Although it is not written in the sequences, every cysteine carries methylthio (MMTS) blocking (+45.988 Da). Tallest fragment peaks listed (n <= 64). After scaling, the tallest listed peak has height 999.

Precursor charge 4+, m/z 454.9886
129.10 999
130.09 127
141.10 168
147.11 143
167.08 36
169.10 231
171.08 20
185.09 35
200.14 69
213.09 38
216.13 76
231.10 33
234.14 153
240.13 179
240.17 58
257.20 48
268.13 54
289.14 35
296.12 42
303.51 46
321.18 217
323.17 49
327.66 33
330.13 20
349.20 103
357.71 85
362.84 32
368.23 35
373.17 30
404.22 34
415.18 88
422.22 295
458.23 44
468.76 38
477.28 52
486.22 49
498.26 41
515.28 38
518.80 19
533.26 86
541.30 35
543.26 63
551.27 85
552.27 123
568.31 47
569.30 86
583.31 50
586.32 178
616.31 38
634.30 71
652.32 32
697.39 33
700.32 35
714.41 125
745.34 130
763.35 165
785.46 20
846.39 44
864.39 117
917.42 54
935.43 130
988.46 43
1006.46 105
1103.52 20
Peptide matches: {"KKEEAKPAATE[-18.0106]TETSSK": 0.50, "KKEEAKPAAT[-18.0106]ETETSSK": 0.20, "KKEEAKPAATET[-18.0106]ETSSK": 0.15}
The peaks do not settle the modification site.
Protein: Elongation factor 1-gamma 1 (CAM1, P29547) | Taxon: Saccharomyces cerevisiae | Observed mass: 1815.925 Da
Assignments for the first candidate: b2^2 (129.10), y1-17 (130.09), internal PA-28 (141.10), y1 (147.11), internal PA (169.10), internal TE[-18.0106]-28 (185.09), internal AK (200.14), internal TE[-18.0106] (213.09), y2-18 (216.13), internal TE (231.10), y2 (234.14), internal PAA (240.13), b2-17 (240.17), b2 (257.20), y3 (321.18), internal EEA (330.13), b6-17^2 (349.20), b6^2 (357.71), b3-18 (368.23), y7-18^2 (373.17), y4-18 (404.22), y4 (422.22), internal KEEA (458.23), b9-17^2 (468.76), b9^2 (477.28), b4-17 (498.26), b4 (515.28), b10-18^2 (518.80), y5-18 (533.26), y11-18^2 (543.26), y5 (551.27), y11^2 (552.27), b5-18 (568.31), b5-17 (569.30), b11^2 (583.31), b5 (586.32), y12^2 (616.31), y6-18 (634.30), y6 (652.32), b6-17 (697.39), b6 (714.41), y7-18 (745.34), y7 (763.35), y8-18 (846.39), y8 (864.39), y9-18 (917.42), y9 (935.43), y10-18 (988.46), y10 (1006.46), y11 (1103.52)

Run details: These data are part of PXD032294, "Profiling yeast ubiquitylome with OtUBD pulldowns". Source species: Saccharomyces cerevisiae. Proteins were proteolysed with trypsin. Data acquired on Q Exactive.